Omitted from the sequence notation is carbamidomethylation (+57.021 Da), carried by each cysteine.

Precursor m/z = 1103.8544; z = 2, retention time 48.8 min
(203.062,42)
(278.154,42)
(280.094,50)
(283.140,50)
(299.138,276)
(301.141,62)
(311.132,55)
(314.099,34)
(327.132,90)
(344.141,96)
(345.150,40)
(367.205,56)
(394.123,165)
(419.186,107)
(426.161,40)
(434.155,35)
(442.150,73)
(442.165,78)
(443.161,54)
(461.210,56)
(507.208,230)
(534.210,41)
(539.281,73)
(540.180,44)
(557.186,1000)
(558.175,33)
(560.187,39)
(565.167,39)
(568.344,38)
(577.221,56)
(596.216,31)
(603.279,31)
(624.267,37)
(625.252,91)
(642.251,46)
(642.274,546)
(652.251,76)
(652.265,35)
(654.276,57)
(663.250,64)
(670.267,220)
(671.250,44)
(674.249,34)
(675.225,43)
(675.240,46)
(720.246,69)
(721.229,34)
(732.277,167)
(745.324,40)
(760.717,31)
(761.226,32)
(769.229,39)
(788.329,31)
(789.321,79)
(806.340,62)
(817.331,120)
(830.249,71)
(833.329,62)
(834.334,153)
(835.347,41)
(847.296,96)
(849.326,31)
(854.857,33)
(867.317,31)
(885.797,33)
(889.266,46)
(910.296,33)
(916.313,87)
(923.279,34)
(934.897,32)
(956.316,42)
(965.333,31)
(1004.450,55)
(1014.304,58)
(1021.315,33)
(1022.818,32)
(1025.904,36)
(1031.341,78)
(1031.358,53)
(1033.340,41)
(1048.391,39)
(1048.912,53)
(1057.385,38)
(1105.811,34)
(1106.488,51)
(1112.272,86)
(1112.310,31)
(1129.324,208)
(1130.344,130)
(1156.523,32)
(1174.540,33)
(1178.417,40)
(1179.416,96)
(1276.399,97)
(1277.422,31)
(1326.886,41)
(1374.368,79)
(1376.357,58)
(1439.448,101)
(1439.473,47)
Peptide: YYDDIYFDS(+79.97)DS(+79.97)EDEDR
Certainty: very high, 99%
Precursor error: -1.6 ppm | Matched intensity: 52% | Cleavages seen: 9 of 15 | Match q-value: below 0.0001 | Precursor neutral mass: 2205.694 Da
Ion assignments:
y3+ 419.186
y4+ 534.210
y5+ 663.250
y6+ 830.249
y8+ 1112.272
y10+ 1374.368
b2+ 327.132
b4+ 557.186
b5+ 670.267
b6+ 833.329
y6-H3PO4+ 732.277
y7-H3PO4+ 847.296
y8-H3PO4+ 1014.304
y9-H3PO4+ 1129.324
y9-H3PO4++ 565.167
y10-H3PO4+ 1276.399
y11-H3PO4+ 1439.448
b5-H2O+ 652.251
a2+ 299.138
a5+ 642.274
int DDI 344.141
int YDD 394.123
int YFD 426.161
int YDDI 507.208

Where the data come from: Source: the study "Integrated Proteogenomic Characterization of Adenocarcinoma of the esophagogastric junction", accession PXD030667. Sampled organism(s): Homo sapiens. The peptides come from proteins digested with trypsin. Instrument of acquisition: autoflex.